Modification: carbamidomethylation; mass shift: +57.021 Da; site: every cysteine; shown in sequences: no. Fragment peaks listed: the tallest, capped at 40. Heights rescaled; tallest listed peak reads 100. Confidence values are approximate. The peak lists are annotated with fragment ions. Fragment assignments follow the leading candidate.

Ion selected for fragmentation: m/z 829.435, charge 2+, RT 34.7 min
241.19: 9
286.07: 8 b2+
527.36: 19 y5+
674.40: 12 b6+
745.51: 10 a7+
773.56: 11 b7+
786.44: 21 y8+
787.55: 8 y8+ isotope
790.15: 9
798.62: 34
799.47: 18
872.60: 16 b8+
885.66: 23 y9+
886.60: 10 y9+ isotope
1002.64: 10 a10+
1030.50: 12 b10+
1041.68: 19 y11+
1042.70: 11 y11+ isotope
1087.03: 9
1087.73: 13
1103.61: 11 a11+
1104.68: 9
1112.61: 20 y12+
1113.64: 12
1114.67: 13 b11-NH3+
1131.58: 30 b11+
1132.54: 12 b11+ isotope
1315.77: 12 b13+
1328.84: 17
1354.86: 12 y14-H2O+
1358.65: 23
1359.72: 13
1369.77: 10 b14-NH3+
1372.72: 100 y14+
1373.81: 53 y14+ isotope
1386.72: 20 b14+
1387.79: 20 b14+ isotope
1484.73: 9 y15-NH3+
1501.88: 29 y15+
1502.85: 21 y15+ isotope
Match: REPYAGVVSATPSAPR 99%
Theoretical neutral mass: 1656.8584 Da; Explained intensity: 77%; Observed mass: 1656.855 Da; Order not fixed by the main ion series: P3-Y4, S9-A10, P12-S13, P15-R16

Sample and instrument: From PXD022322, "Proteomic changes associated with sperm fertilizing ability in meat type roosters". The sample under study is from Gallus gallus. Conditions of this sample: material: spermatozoa. Enzyme: trypsin. Acquired on LTQ Orbitrap Velos. Low-resolution MS/MS; allow 0.5 m/z on fragment masses.